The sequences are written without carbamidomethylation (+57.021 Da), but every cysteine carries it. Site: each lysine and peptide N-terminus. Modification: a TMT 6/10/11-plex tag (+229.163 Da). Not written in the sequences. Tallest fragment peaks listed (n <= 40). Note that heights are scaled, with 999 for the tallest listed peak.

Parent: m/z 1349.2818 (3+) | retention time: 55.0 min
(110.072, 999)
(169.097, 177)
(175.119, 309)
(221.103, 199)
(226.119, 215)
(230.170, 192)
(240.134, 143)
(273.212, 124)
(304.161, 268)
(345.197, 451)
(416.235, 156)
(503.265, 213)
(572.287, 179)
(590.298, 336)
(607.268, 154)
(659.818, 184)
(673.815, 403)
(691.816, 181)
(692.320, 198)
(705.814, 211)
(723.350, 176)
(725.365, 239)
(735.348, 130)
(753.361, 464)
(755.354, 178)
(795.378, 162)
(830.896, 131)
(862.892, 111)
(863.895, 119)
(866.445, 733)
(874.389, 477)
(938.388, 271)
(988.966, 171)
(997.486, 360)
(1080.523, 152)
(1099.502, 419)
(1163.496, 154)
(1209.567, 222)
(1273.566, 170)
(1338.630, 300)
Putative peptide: DASSYLMM(ox)EHVSGALSDLSFGEAPAAPQPSM(ox)SSEER
Chance of being right: 90%
Formula: C167[13C]4H266N43[15N]O63S3
Monoisotopic mass: 4044.8230 Da
Precursor error: +0.1 ppm
Share of listed intensity explained: 80%
Cleavages seen: 16 of 35
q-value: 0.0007
Protein match: Glycogenin-1 (Gyg1, Q9R062)
Residues whose order the peaks leave open: M8-E9, S12-A14, L15-A26, P27-Q28, P29-M31, S32-E34
Matched peaks: 110.072 is immonium H, 169.097 is internal-AP, 175.119 is y1, 226.119 is internal-PQ, 230.170 is whole tag, 240.134 is internal-APA, 304.161 is y2, 345.197 is b1, 416.235 is b2, 503.265 is b3, 572.287 is b4-H2O, 590.298 is b4, 607.268 is y5, 705.814 is b10 2+, 725.365 is a5, 735.348 is b5-H2O, 753.361 is b5, 755.354 is b11 2+, 862.892 is b14 2+, 866.445 is b6, 874.389 is y8-CH4SO, 938.388 is y8, 997.486 is b7, 1080.523 is b8-CH4SO, 1099.502 is y10-CH4SO, 1163.496 is y10, 1209.567 is b9-CH4SO, 1273.566 is b9, 1338.630 is y13-CH4SO

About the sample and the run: Taxon: Mus musculus. Protein digestion was performed with trypsin. Instrument: Q Exactive (fragmentation by HCD).